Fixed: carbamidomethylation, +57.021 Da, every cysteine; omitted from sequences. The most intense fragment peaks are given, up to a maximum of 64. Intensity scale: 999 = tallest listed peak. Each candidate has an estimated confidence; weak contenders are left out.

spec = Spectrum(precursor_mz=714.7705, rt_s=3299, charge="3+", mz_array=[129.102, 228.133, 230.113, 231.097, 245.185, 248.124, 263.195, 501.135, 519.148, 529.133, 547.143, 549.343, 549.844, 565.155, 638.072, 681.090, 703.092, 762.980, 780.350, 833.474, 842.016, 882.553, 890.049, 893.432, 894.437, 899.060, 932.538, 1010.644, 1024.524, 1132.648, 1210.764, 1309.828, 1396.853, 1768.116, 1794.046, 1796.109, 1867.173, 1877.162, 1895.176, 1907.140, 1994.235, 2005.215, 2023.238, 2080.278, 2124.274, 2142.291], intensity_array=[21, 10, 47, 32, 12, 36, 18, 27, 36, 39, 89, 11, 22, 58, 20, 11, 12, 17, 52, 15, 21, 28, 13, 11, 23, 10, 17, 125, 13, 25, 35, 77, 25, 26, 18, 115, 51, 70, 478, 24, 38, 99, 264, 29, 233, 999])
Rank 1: NSRIKLGLKSLVSKGTLVQT
Confidence: 0.50
Runners-up: NSRIKLGIKSLVSKGTLVQT (0.50)
Explained peaks (first sequence):
228.133	internal VQ
230.113	y2-H2O
231.097	y2-NH3
248.124	y2
549.343	b10^2
762.980	b14^2
833.474	y8
842.016	b16^2
882.553	b8
890.049	b17-NH3^2
932.538	y9
1010.644	b9
1132.648	y11
1210.764	b11
1309.828	b12
1396.853	b13
1768.116	a17
1796.109	b17
1867.173	a18
1877.162	b18-H2O
1895.176	b18
2005.215	b19-H2O
2023.238	b19
2142.291	prec

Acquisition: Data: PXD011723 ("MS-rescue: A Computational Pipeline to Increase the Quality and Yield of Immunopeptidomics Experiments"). Sample from Homo sapiens. Immunopeptidomics of the Jurkat T-cell leukemia line, in which HLA class I peptides were isolated after cell lysis with different detergents at concentrations above or below their critical micelle concentration. The data serve to test a computational pipeline that refines peptide-spectrum assignment using the HLA allele binding specificities of the cell line. There was no protease digestion in this experiment. Instrument for these spectra: Orbitrap Fusion Lumos.